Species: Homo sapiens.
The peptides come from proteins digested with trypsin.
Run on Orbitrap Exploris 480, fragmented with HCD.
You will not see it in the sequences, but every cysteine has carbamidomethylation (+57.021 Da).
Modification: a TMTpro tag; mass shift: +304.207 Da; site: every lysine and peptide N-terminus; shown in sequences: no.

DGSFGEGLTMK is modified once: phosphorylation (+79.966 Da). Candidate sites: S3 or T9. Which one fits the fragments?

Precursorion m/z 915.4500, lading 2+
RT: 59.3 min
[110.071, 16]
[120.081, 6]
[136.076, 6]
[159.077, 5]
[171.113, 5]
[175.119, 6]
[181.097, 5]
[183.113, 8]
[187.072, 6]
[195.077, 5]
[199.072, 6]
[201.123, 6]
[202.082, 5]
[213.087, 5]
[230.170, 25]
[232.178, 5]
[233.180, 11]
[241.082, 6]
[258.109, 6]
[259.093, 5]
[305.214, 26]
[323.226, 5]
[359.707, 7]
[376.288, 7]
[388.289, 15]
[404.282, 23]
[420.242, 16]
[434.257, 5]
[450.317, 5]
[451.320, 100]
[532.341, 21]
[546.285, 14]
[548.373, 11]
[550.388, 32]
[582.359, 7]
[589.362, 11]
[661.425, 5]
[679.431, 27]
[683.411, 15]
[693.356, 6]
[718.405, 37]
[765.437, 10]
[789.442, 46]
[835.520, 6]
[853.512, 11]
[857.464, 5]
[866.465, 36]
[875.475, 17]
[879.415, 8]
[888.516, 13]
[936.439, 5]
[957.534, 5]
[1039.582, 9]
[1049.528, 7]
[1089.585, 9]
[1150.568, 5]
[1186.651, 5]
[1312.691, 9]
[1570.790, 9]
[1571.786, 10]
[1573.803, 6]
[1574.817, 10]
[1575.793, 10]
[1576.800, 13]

S3 is the site: DGS[Phospho]FGEGLTMK. S3 fits y3+ at 683.411, y5+ at 853.512 and y7+ at 1039.582; the alternative, T9, fails to.

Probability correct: 99%
What each peak is: 451.320 (y1+) | 582.359 (y2+) | 683.411 (y3+) | 853.512 (y5+) | 1039.582 (y7+) | 1186.651 (y8+) | 420.242 (b1+) | 1312.691 (y10-H3PO4+) | 546.285 (b3-H3PO4+) | 693.356 (b4-H3PO4+) | 879.415 (b6-H3PO4+) | 936.439 (b7-H3PO4+) | 1049.528 (b8-H3PO4+) | 1150.568 (b9-H3PO4+) | 866.465 (precursor-H3PO4++) | 120.081 (Imm-F) | 305.214 (intact tag)